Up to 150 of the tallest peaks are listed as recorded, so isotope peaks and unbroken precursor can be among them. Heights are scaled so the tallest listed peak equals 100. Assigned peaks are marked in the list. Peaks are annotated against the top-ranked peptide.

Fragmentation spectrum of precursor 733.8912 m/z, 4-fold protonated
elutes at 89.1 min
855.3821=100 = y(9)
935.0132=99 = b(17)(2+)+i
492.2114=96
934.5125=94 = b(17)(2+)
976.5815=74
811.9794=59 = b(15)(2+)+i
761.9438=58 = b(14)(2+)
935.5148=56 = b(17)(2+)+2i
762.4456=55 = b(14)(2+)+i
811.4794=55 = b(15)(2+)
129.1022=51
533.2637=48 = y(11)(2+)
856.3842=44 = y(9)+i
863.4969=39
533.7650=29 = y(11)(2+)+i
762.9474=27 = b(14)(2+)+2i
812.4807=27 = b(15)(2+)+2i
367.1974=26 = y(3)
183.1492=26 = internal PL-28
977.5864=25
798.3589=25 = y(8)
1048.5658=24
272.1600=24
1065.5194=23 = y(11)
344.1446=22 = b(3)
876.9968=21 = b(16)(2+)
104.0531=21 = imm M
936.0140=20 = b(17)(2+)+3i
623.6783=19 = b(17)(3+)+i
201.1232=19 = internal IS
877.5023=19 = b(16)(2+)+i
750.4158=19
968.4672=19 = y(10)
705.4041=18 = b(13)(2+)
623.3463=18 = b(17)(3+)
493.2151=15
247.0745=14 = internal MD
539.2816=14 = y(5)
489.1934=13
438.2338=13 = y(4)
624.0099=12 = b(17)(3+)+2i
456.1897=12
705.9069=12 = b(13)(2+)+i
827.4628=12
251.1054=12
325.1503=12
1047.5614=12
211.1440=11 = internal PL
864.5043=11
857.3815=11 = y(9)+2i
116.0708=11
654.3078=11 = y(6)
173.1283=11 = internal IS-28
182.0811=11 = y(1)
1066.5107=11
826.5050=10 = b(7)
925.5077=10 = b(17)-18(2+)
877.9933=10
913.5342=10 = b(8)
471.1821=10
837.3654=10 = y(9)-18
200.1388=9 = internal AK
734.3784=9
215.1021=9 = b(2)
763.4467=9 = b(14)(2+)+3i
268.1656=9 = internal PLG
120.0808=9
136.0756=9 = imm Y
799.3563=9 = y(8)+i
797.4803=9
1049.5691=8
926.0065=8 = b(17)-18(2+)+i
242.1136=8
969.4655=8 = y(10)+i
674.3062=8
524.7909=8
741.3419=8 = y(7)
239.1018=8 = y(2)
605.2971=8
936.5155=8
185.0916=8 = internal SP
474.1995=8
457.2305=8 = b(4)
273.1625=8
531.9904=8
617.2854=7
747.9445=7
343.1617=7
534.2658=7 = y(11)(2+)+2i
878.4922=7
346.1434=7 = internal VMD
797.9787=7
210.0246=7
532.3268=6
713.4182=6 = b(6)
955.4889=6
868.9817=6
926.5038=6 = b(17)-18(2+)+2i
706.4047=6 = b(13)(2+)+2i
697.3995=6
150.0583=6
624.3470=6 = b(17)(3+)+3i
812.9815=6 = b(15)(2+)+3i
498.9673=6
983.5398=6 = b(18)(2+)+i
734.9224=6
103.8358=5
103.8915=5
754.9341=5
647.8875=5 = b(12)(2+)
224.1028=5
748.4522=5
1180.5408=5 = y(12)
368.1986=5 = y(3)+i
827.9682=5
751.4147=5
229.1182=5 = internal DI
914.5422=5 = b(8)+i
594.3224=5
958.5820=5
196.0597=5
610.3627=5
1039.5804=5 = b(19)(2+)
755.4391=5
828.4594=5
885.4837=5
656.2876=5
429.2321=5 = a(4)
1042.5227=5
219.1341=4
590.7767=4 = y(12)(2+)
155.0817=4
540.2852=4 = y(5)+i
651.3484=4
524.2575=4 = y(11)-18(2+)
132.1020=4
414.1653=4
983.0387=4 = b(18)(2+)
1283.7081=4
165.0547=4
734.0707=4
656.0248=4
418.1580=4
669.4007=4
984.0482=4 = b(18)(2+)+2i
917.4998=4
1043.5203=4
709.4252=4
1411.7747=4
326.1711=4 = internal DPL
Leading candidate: VDEIKKISPKGVDIVMDPLGGSDTAKGY 99%
Calculated mass: 2931.5263 Da; Matched intensity: 64%; Backbone bonds with an ion: 22 of 27; Protein match: Synaptic vesicle membrane protein VAT-1 homolog (VAT1, Q99536); Species: Homo sapiens; Residues whose order the peaks leave open: V1-D2, P9-V12

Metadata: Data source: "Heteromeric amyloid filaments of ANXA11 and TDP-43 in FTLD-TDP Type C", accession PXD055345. The sample was obtained from Homo sapiens. The sample: material: prefrontal cortex, sarkosyl-insoluble filament extract; clinical group: FTLD-TDP type C; extract: sarkosyl-insoluble, chymotrypsin digest; fraction: 1. The proteins had been digested by chymotrypsin. Acquisition: HCD on Q Exactive Plus.